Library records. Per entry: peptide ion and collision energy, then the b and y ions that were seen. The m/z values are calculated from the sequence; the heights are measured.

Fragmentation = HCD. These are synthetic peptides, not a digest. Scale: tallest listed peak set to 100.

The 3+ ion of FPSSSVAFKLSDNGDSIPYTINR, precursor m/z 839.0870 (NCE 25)
245.128  8 "b2"
289.162  3 "y2"
332.160  3 "b3"
382.208  27 "y6(2+)"
419.193  2 "b4"
503.294  5 "y4"
506.225  3 "b5"
605.293  4 "b6"
633.822  3 "b12(2+)"
666.357  3 "y5"
676.330  5 "b7"
690.843  2 "b13(2+)"
719.354  2 "b14(2+)"
763.410  100 "y6"
776.868  11 "b15(2+)"
820.384  16 "b16(2+)"
823.398  5 "b8"
846.931  4 "y15(2+)"
876.494  5 "y7"
876.926  12 "b17(2+)"
920.465  4 "y16(2+)"
955.984  7 "y17(2+)"
963.526  7 "y8"
1005.518  5 "y18(2+)"
1049.034  6 "y19(2+)"
1064.578  3 "b10"
1078.553  3 "y9"
1092.550  5 "y20(2+)"
1135.574  3 "y10"
1136.066  13 "y21(2+)"
1249.617  3 "y11"
1451.676  2 "y13"
1752.844  2 "b17"

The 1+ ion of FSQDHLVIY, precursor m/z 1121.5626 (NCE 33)
295.165  1 "y2"
363.166  1 "b3"
478.193  7 "b4"
615.252  65 "b5"
644.377  4 "y5"
728.336  100 "b6"
827.405  69 "b7"
940.489  19 "b8"
974.494  1 "y8"

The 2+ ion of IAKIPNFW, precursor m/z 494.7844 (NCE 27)
185.128  35 "b2"
205.097  86 "y1"
313.223  21 "b3"
319.205  6 "b6(2+)"
352.166  35 "y2"
392.739  5 "b7(2+)"
426.307  59 "b4"
466.208  2 "y3"
523.360  3 "b5"
563.261  76 "y4"
637.403  34 "b6"
676.345  16 "y5"
784.472  59 "b7"
804.440  74 "y6"
875.477  100 "y7"

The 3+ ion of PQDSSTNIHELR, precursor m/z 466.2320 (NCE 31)
175.119  32 "y1"
226.119  36 "b2"
277.656  42 "y4(2+)"
288.203  40 "y2"
334.198  15 "y5(2+)"
341.146  13 "b3"
391.219  9 "y6(2+)"
417.246  47 "y3"
441.743  8 "y7(2+)"
485.259  18 "y8(2+)"
515.210  8 "b5"
528.775  20 "y9(2+)"
554.305  100 "y4"
586.289  47 "y10(2+)"
650.318  21 "y11(2+)"
667.389  23 "y5"
730.300  19 "b7"
781.432  21 "y6"
843.384  6 "b8"
882.479  13 "y7"
969.511  8 "y8"
1056.543  11 "y9"

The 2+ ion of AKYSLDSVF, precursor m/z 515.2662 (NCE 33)
166.086  100 "y1"
200.139  11 "b2"
265.155  5 "y2"
339.676  1 "b6(2+)"
363.203  6 "b3"
383.193  1 "b7(2+)"
450.235  6 "b4"
563.319  6 "b5"
678.346  6 "b6"
765.378  10 "b7"
864.446  3 "b8"

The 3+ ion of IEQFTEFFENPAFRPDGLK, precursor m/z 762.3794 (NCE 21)
147.113  3 "y1"
243.134  56 "b2"
317.218  5 "y3"
371.193  35 "b3"
500.782  5 "y9(2+)"
518.261  13 "b4"
557.804  10 "y10(2+)"
619.309  7 "b5"
622.325  10 "y11(2+)"
695.859  23 "y12(2+)"
769.394  50 "y13(2+)"
833.915  36 "y14(2+)"
884.439  67 "y15(2+)"
957.973  86 "y16(2+)"
1022.002  100 "y17(2+)"
1086.523  25 "y18(2+)"

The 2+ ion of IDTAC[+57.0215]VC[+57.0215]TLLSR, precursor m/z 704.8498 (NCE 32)
175.119  9 "y1"
229.118  37 "b2"
262.151  18 "y2"
330.166  21 "b3"
375.235  17 "y3"
401.203  4 "b4"
424.737  1 "y7(2+)"
488.319  11 "y4"
504.752  9 "y8(2+)"
540.270  1 "y9(2+)"
561.234  3 "b5"
589.367  23 "y5"
648.308  1 "y11(2+)"
660.302  1 "b6"
749.397  98 "y6"
848.466  66 "y7"
1008.497  100 "y8"
1079.534  42 "y9"
1180.581  29 "y10"
1295.608  27 "y11"

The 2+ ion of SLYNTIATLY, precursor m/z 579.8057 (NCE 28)
182.081  100 "y1"
201.123  11 "b2"
295.165  39 "y2"
364.187  5 "b3"
396.213  5 "y3"
467.250  6 "y4"
478.230  3 "b4"
579.277  15 "b5"
692.361  12 "b6"
763.398  4 "b7"
864.446  12 "b8"
977.530  3 "b9"

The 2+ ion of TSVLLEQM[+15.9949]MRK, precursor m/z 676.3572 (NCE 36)
147.113  34 "y1"
189.087  69 "b2"
288.155  88 "b3"
303.214  6 "y2"
355.178  4 "y5(2+)"
401.239  23 "b4"
419.699  7 "y6(2+)"
434.254  14 "y3"
532.783  17 "y8(2+)"
581.290  20 "y4"
582.317  4 "y9(2+)"
709.348  47 "y5"
838.391  84 "y6"
951.475  100 "y7"
1064.559  43 "y8"
1163.628  8 "y9"

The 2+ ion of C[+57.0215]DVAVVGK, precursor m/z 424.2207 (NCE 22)
147.113  10 "y1"
204.134  77 "y2"
276.065  89 "b2"
286.692  4 "y6(2+)"
303.203  65 "y3"
344.205  1 "y7(2+)"
375.133  49 "b3"
402.271  38 "y4"
446.170  28 "b4"
473.308  100 "y5"
545.239  29 "b5"
572.377  99 "y6"
644.307  10 "b6"
687.404  31 "y7"
701.329  2 "b7"

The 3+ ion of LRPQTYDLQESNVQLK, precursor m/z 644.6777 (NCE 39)
147.113  14 "y1"
244.166  1 "y4(2+)"
260.197  13 "y2"
270.192  24 "b2"
298.679  3 "b5(2+)"
367.245  1 "b3"
380.211  1 "b6(2+)"
388.255  13 "y3"
437.725  3 "b7(2+)"
487.324  8 "y4"
494.267  2 "b8(2+)"
495.304  13 "b4"
596.352  17 "b5"
601.367  6 "y5"
688.399  18 "y6"
759.415  7 "b6"
783.394  1 "y13(2+)"
817.441  16 "y7"
874.442  100 "b7"
945.500  3 "y8"
987.526  9 "b8"
1058.584  1 "y9"
1115.584  3 "b9"
1173.611  1 "y10"
1244.627  1 "b10"

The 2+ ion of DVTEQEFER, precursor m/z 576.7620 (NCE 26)
175.119  8 "y1"
215.103  33 "b2"
304.162  6 "y2"
316.150  11 "b3"
354.669  4 "y5(2+)"
419.190  2 "y6(2+)"
445.193  3 "b4"
451.230  15 "y3"
469.714  27 "y7(2+)"
573.251  2 "b5"
580.273  25 "y4"
702.294  2 "b6"
708.331  55 "y5"
837.374  34 "y6"
938.421  100 "y7"